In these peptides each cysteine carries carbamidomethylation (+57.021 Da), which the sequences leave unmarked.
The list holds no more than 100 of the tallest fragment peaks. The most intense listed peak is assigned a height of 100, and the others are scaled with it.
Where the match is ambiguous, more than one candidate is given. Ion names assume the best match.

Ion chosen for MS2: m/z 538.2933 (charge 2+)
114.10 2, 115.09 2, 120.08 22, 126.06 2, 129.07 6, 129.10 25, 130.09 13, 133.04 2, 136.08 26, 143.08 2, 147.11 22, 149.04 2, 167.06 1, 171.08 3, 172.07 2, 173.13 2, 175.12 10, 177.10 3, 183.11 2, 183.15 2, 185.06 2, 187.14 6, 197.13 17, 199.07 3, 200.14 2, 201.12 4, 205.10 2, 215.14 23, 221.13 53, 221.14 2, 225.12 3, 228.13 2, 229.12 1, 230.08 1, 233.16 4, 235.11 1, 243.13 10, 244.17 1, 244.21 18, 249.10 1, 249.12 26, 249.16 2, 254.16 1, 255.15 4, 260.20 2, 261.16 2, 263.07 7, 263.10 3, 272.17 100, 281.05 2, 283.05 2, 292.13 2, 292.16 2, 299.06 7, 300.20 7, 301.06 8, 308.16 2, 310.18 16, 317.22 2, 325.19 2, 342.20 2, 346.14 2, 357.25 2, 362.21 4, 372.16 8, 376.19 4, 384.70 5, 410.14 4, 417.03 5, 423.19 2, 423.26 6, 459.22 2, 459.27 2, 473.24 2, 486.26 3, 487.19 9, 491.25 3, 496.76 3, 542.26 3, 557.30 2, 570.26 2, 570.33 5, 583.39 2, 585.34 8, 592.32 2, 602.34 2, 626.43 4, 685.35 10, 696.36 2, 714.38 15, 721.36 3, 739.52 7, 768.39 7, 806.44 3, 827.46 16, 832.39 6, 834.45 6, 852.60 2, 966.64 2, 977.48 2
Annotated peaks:
y1 +R 175.12
y2 +P 272.17
y4 +VD 486.26
y5 +V 585.34
y6 +E 714.38
y7 +I 827.46
b2 +TF 249.12
b3 +I 362.21
b4 +E 491.25
y2-H2O 254.16
y2-NH3 255.15
b4-H2O 473.24
a2 221.13
internal IEV 342.20
imm(F) 120.08
Proposed sequence: TFIEVVDPR
Estimated probability: 99%
PTMs: none | Explained intensity: 40% | Protein: AP-3 complex subunit delta (EHI_164810, C4M1X4) | Measured neutral mass: 1074.572 Da
Likely interfering peptide: NGGYEQNILLRPLK, 3+, precursor 538.97. Ions: y1 147.11, b2 172.07, y2 260.20, y3 357.25, y5 626.43, y6 739.52, y7 852.60, y8 966.64

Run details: The specimen is from Entamoeba histolytica HM-1:IMSS. Sample conditions: strain: HM-1:IMSS; material: trophozoites; genotype: HA-EhRacM overexpression; treatment: DSP crosslinking; medium: BIS medium; extract: anti-HA co-immunoprecipitation eluate. Proteolysis was carried out with trypsin. Acquired on Orbitrap Fusion Lumos.